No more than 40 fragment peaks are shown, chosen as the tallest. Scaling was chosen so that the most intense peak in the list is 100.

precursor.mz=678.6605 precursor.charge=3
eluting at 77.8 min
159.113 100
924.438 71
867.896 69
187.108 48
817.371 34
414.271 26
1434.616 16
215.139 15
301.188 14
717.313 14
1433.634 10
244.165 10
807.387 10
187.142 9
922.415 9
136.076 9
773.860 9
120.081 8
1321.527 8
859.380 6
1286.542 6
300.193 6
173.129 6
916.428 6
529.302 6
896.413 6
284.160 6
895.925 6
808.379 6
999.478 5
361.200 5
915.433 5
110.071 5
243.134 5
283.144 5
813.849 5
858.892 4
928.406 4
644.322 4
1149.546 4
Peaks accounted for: no assignments
Suggested sequence: no peptide assigned

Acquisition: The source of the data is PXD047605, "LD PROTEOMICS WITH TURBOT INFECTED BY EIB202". Organism of origin: Scophthalmus maximus. Enzyme: trypsin. Setup: Q Exactive HF, HCD.